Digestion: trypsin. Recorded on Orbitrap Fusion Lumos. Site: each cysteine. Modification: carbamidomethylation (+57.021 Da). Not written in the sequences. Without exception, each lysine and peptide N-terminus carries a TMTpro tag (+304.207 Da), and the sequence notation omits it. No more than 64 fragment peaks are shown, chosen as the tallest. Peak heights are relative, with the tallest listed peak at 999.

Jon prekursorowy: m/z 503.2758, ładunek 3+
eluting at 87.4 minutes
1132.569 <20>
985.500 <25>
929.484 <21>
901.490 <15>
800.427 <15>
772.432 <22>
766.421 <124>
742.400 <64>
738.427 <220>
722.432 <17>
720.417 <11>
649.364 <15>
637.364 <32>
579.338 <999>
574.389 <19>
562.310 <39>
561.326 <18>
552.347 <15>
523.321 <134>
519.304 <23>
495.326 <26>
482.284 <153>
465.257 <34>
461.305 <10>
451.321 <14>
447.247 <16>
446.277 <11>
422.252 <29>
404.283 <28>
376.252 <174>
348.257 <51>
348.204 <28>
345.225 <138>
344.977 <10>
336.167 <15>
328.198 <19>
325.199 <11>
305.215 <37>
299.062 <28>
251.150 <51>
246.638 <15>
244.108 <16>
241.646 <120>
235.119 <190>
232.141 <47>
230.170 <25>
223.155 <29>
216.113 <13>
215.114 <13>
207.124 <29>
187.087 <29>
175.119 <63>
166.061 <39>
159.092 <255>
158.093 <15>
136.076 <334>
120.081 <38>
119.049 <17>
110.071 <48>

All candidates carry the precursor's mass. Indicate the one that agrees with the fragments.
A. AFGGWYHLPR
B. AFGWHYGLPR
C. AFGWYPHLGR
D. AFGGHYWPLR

C, which is AFGWYPHLGR.

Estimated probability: 99%
Assignments: 175.119 y1+ | 232.141 y2+ | 345.225 y3+ | 482.284 y4+ | 241.646 y4++ | 579.338 y5+ | 742.400 y6+ | 985.500 y8+ | 1132.569 y9+ | 376.252 b1+ | 523.321 b2+ | 766.421 b4+ | 929.484 b5+ | 158.093 y1-NH3+ | 215.114 y2-NH3+ | 328.198 y3-NH3+ | 465.257 y4-NH3+ | 562.310 y5-NH3+ | 348.257 a1+ | 495.326 a2+ | 552.347 a3+ | 738.427 a4+ | 901.490 a5+ | 207.124 int. PH-CO | 216.113 int. GW-CO | 223.155 int. HL-CO | 235.119 int. PH | 244.108 int. GW | 251.150 int. HL | 348.204 int. PHL | 110.071 Imm-H | 120.081 Imm-F | 136.076 Imm-Y | 159.092 Imm-W | 305.215 tag ion